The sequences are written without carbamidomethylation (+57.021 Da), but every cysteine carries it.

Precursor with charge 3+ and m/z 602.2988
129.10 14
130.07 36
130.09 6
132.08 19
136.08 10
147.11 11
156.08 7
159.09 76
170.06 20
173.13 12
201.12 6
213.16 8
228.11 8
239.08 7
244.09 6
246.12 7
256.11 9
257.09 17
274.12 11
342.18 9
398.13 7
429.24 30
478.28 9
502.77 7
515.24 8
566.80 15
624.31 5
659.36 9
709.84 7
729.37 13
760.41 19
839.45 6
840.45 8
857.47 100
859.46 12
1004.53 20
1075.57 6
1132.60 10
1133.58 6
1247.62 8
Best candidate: WSLGNN(deam)GAFPTCRPVK
Conf.: near certain, 99%
Mods: deamidation on N6
Molecular formula: C80H121N23O23S
Calculated mass: 1803.8726 Da
Matched intensity: 69%
Backbone bonds with an ion: 10 of 15
Identified fragments: 147.11 y1+ +K, 659.36 y5+, 760.41 y6+ +T, 857.47 y7+ +P, 429.24 y7++, 1004.53 y8+ +F, 502.77 y8++, 1075.57 y9+ +A, 1132.60 y10+ +G, 566.80 y10++, 1247.62 y11+ +N(deam), 624.31 y11++, 709.84 y13++ +GN, 274.12 b2+ +WS, 129.10 y1-H2O+, 130.09 y1-NH3+, 839.45 y7-H2O+, 840.45 y7-NH3+, 256.11 b2-H2O+, 246.12 a2+, 173.13 internal SL-CO, 201.12 internal SL, 244.09 internal N(deam)GA, 515.24 internal PTCR, 159.09 imm. W

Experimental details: This one is from Dreissena polymorpha. Proteins were cut into peptides with trypsin. The mass spectrometer was Q Exactive HF.